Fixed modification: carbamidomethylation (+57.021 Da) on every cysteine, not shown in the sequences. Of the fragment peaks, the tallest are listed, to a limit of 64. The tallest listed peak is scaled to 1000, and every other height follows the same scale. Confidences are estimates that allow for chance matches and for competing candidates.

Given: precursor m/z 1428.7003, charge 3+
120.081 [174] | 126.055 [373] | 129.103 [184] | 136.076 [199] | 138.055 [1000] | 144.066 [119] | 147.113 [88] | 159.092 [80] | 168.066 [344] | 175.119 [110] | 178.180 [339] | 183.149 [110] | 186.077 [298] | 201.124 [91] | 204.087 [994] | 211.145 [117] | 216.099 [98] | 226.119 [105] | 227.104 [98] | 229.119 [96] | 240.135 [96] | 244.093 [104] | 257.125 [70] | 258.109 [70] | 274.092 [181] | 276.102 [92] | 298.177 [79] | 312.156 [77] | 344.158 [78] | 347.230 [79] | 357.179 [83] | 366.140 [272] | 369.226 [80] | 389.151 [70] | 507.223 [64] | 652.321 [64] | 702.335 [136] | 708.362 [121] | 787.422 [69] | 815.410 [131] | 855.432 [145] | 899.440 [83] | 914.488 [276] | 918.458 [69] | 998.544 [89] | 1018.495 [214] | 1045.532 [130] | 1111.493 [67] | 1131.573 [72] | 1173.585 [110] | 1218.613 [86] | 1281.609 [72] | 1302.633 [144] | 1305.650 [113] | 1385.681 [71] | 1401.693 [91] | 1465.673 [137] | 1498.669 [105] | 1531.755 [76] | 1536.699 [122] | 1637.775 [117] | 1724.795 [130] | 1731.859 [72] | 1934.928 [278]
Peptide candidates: {"KVEETDIVMQEVETVSQQYLPLSTACSSIYFTMESLK": "99%"}
Precursor mass error: +5.0 ppm
Share of listed intensity explained: 39%
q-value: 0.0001
Neutral mass: 4283.079 Da
Annotation:
120.081 [174] [F immonium] | 126.055 [373] [?] | 129.103 [184] [y1-H2O] | 136.076 [199] [Y immonium] | 138.055 [1000] [?] | 144.066 [119] [?] | 147.113 [88] [y1] | 159.092 [80] [?] | 168.066 [344] [?] | 175.119 [110] [?] | 178.180 [339] [?] | 183.149 [110] [?] | 186.077 [298] [?] | 201.124 [91] [?] | 204.087 [994] [?] | 211.145 [117] [b2-NH3] | 216.099 [98] [?] | 226.119 [105] [?] | 227.104 [98] [?] | 229.119 [96] [?] | 240.135 [96] [?] | 244.093 [104] [?] | 257.125 [70] [?] | 258.109 [70] [?] | 274.092 [181] [?] | 276.102 [92] [?] | 298.177 [79] [internal PLS] | 312.156 [77] [?] | 344.158 [78] [internal SQQ] | 347.230 [79] [y3] | 357.179 [83] [internal QEV] | 366.140 [272] [?] | 369.226 [80] [?] | 389.151 [70] [internal MQE] | 507.223 [64] [internal SQQY] | 652.321 [64] [?] | 702.335 [136] [b6] | 708.362 [121] [y6] | 787.422 [69] [a7] | 815.410 [131] [b7] | 855.432 [145] [y7] | 899.440 [83] [?] | 914.488 [276] [b8] | 918.458 [69] [?] | 998.544 [89] [?] | 1018.495 [214] [y8] | 1045.532 [130] [b9] | 1111.493 [67] [?] | 1131.573 [72] [y9] | 1173.585 [110] [b10] | 1218.613 [86] [y10] | 1281.609 [72] [?] | 1302.633 [144] [b11] | 1305.650 [113] [y11] | 1385.681 [71] [?] | 1401.693 [91] [b12] | 1465.673 [137] [y12] | 1498.669 [105] [?] | 1531.755 [76] [?] | 1536.699 [122] [y13] | 1637.775 [117] [y14] | 1724.795 [130] [y15] | 1731.859 [72] [?] | 1934.928 [278] [y17]

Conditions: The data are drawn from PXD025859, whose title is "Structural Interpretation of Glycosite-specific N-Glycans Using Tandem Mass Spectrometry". Conditions of this sample: organism: Mus musculus; material: brain; treatment: untreated; extract: MAX glycopeptide enrichment. Proteolytic enzyme: trypsin. The fragmentation method was HCD, and the measurements were made on Orbitrap Fusion Lumos.